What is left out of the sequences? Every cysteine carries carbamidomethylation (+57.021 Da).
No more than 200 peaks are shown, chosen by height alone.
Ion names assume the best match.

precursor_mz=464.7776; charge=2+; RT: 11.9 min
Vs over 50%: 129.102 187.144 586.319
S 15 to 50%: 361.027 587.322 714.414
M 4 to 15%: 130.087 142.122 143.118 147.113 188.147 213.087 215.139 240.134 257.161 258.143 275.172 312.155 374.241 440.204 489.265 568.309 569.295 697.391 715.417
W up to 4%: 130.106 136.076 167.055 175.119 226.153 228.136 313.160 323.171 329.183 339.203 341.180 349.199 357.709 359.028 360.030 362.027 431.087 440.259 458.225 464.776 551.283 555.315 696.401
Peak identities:
y1 +K: 147.113
y2 +Q: 275.172
y3 +V: 374.241
y4 +D: 489.265
y5 +P: 586.319
y6 +K: 714.414
y6++: 357.709
b2 +TI: 215.139
b5 +KPD: 555.315
y1-H2O: 129.102
y1-NH3: 130.087
y2-H2O: 257.161
y2-NH3: 258.143
y5-H2O: 568.309
y5-NH3: 569.295
y6-H2O: 696.401
y6-NH3: 697.391
y6-NH3++: 349.199
a2: 187.144
prec++: 464.776
int. PD: 213.087
int. KP: 226.153
int. VQ: 228.136
int. PDV: 312.155
int. KPD: 341.180
y1-H2O isotope: 130.106
a2 isotope: 188.147
int. PDV isotope: 313.160
y5 isotope: 587.322
y6 isotope: 715.417
Suggested sequence: TIKPDVQK [99%]
Modified residues: none; Elemental formula: C41H73N11O13; Mass error: +1.8 ppm; Bond coverage: 6 of 7; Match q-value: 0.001; Protein match: Peroxiredoxin-1 (PRDX1, Q06830); Organism: Homo sapiens; Order not fixed by the main ion series: T1-I2

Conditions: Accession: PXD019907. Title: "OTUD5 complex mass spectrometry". Source species: Homo sapiens. Affinity purification of Flag-tagged OTUD5 from nuclear extracts of a stable Hep3B cell line to identify interacting proteins, in particular E3 ubiquitin ligases. Conditions of this sample: strain: Hep3B; material: nuclear extract; genotype: stable Flag-OTUD5 overexpression; treatment: bait: Flag-OTUD5; medium: DMEM with 10% FBS; extract: anti-Flag M2 immunoprecipitation. Cleavage enzyme: trypsin. Spectra from Q Exactive HF, fragmentation method HCD.